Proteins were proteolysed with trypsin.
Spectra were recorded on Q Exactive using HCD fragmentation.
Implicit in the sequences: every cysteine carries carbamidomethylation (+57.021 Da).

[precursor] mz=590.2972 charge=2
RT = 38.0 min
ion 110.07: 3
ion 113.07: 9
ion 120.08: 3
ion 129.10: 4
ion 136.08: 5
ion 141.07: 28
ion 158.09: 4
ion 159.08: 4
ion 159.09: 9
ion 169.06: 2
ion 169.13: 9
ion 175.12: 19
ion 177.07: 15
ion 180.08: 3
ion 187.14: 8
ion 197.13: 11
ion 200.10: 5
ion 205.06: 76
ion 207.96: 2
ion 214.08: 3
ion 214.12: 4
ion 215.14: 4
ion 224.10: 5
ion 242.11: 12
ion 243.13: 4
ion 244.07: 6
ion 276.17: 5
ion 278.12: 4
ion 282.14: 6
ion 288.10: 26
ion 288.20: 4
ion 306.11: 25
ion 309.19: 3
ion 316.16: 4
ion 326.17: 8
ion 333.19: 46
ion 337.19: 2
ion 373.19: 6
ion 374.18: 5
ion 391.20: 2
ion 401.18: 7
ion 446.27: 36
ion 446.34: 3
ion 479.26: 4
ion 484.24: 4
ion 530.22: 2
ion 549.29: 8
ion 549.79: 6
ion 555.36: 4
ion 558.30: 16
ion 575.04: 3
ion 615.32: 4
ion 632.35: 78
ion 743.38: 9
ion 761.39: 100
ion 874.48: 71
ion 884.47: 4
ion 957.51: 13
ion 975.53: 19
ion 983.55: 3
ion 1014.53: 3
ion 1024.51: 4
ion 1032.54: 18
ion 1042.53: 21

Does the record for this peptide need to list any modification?
Yes. The peptide carries the following: oxidation on M1.

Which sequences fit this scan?
M[+15.9949]GTIEWLGTR (very high, 99%)

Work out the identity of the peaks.
  141.07 b2-64
  158.09 y1-17
  159.08 GT internal
  159.09 imm. W
  175.12 y1
  177.07 a2
  187.14 TI-28 internal
  197.13 TI-18 internal
  205.06 b2
  215.14 TI internal
  242.11 b3-64
  243.13 IE internal
  276.17 y2
  278.12 a3
  288.10 b3-18
  306.11 b3
  316.16 y3-17
  333.19 y3
  401.18 b4-18
  446.27 y4
  479.26 y8-18(2+)
  484.24 b5-64
  530.22 b5-18
  558.30 parent-64(2+)
  615.32 y5-17
  632.35 y5
  743.38 y6-18
  761.39 y6
  874.48 y7
  957.51 y8-18
  975.53 y8
  1014.53 y9-18
  1032.54 y9